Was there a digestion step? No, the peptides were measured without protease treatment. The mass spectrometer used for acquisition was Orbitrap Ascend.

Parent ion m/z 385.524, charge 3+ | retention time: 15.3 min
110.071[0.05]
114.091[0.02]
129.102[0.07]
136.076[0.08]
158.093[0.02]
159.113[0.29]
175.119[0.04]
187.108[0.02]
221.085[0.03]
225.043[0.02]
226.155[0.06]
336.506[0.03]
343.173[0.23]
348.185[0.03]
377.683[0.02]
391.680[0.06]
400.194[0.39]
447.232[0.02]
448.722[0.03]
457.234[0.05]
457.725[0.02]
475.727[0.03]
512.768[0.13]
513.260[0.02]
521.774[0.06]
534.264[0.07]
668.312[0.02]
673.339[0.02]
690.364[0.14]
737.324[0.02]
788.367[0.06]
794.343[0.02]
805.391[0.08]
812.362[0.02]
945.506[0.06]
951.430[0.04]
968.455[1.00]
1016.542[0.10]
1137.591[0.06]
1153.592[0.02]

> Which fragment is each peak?
136.076	Imm-Y
158.093	y1-NH3
159.113	a2
175.119	y1
187.108	b2
343.173	y3-NH3
447.232	y4
475.727	y8-H2O^2
534.264	y5
673.339	y6-NH3
690.364	y6
788.367	y7-NH3
805.391	y7
951.430	y8-NH3
968.455	y8

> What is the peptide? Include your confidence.
SVYDRSSQGR
P(correct): 99%
Other contenders: none

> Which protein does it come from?
Regulator of nonsense transcripts 1 (UPF1, Q92900), residues 956 to 965.

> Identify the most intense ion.
Identity of m/z 968.455: y8 - the last 8 residues (YDRSSQGR), charge 1+.

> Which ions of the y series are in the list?
y1, y4, y5, y6, y7 and y8.

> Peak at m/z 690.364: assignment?
It is y6 at m/z 690.364: the last 6 residues (RSSQGR), charge 1+.